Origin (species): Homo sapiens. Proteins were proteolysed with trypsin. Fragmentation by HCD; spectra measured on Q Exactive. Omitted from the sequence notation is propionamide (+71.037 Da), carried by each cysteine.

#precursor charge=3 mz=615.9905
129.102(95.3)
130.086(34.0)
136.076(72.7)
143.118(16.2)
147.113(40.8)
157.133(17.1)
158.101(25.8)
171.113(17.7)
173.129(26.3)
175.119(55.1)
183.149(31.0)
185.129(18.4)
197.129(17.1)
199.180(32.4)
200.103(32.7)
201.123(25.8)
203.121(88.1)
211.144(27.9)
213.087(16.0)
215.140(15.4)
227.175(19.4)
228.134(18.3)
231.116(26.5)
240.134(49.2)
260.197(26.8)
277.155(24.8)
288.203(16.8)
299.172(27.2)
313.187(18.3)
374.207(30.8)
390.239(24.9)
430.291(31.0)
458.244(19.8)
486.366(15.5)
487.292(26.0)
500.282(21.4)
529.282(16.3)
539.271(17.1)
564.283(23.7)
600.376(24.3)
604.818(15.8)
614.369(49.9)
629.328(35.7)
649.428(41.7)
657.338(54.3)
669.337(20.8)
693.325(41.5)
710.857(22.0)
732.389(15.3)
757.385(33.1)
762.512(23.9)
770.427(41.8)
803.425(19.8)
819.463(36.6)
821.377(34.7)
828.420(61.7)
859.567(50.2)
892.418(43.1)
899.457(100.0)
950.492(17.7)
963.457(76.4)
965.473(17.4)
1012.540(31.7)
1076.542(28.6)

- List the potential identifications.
  MVGGIAQIIAAQEEM(ox)LR
Reliability: secure

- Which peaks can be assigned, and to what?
  175.12: y1, 203.12: a2, 228.13: internal GGI, 231.12: b2, 288.20: y2, 299.17: internal GGIA, 313.19: internal IAQ, 458.24: b5, 500.28: y4-CH4SO, 529.28: b6, 564.28: y4, 629.33: y5-CH4SO, 657.34: b7, 693.33: y5, 757.39: y6-CH4SO, 770.43: b8, 821.38: y6, 828.42: y7-CH4SO, 892.42: y7, 899.46: y8-CH4SO, 963.46: y8, 1012.54: y9-CH4SO, 1076.54: y9